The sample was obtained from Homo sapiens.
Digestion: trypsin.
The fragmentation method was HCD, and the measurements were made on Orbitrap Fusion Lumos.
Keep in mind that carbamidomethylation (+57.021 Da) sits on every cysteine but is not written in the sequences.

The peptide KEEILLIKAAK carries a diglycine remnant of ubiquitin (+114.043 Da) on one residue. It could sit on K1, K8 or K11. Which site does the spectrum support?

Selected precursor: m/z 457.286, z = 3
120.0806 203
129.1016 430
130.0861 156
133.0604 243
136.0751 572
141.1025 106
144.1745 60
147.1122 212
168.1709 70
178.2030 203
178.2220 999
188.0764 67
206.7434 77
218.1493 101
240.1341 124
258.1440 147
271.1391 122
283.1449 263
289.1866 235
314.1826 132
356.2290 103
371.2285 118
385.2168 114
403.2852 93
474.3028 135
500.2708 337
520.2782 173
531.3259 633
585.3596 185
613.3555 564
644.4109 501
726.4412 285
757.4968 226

K8 is the modified position, so the peptide reads KEEILLIK(gg)AAK. The site that agrees with y1 at 147.1122, y2 at 218.1493 and y3 at 289.1866 is K8 and not K11. Checked against y4 at 531.3259, b5 at 613.3555 and y5 at 644.4109: K8 fits, no fit for K1.

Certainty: 0.99
Fragment assignments: 147.1122: y1; 218.1493: y2; 289.1866: y3; 531.3259: y4; 644.4109: y5; 757.4968: y6; 258.1440: b2; 500.2708: b4; 613.3555: b5; 726.4412: b6; 129.1016: y1-H2O; 130.0861: y1-NH3; 240.1341: b2-H2O; 585.3596: a5; 314.1826: internal K(gg)A; 356.2290: internal IK(gg); 385.2168: internal K(gg)AA